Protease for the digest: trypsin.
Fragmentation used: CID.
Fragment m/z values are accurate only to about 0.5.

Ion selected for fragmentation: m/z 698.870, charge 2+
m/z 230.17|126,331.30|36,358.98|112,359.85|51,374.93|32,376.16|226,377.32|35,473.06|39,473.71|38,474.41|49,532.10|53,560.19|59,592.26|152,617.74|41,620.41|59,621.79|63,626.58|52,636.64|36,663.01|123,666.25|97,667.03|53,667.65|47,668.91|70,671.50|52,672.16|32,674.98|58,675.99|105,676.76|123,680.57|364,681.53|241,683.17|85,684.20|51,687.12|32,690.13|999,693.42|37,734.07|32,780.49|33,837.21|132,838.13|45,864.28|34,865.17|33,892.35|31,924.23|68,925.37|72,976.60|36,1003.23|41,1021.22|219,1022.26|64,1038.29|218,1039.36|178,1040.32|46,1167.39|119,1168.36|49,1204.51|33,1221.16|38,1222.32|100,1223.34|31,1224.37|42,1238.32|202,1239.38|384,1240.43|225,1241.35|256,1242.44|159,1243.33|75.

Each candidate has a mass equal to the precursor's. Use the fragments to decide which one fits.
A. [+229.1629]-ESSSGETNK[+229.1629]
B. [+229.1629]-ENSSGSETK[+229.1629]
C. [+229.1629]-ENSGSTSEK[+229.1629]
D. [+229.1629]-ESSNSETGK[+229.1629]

The answer is [+229.1629]-ENSGSTSEK[+229.1629], option C.

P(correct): 99%
Fragment assignments:
b1	358.98
y1	376.16
y1 13C	377.32
b2	473.06
a3	532.10
b3	560.19
y3	592.26
b5-NH3	687.12
parent-H2O^2	690.13
y6	837.21
y6 13C	838.13
a7	864.28
b7	892.35
y7	924.23
b8-H2O	1003.23
b8	1021.22
b8 13C	1022.26
y8	1038.29
y8 13C	1039.36